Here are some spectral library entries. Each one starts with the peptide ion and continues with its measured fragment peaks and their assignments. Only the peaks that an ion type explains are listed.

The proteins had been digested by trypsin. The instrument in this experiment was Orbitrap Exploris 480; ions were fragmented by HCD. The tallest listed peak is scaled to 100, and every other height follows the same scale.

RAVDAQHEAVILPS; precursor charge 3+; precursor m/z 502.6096
101.071 4 immonium Q
102.055 3 immonium E
110.071 6 immonium H
112.087 2 immonium R-NH3
185.092 8 y2-H2O
203.103 84 y2
316.189 2 y3
389.701 8 b7^2+
442.241 3 b4
454.223 36 b8^2+
481.228 2 b9-NH3^2+
489.741 100 b9^2+
496.934 2 parent-NH3^3+
530.273 2 b10-H2O^2+
539.276 97 b10^2+
595.818 20 b11^2+
641.337 6 b6
652.360 3 b12^2+
1077.545 2 b10
Conf.: high, 99%

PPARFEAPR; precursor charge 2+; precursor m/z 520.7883
102.055 24 immonium E
112.087 11 immonium R-NH3
120.081 100 immonium F
175.119 41 y1
195.113 5 b2
255.145 8 y2-NH3
343.209 18 y3
463.746 15 y8-NH3^2+
472.254 41 y4
511.784 16 parent-H2O^2+
512.274 79 parent-NH3^2+
619.324 8 y5
681.326 8 b6-NH3
698.364 19 b6
769.403 7 b7
829.432 5 y7-NH3
846.451 6 y7
866.459 6 b8
926.487 16 y8-NH3
943.505 10 y8
Conf.: high, 99%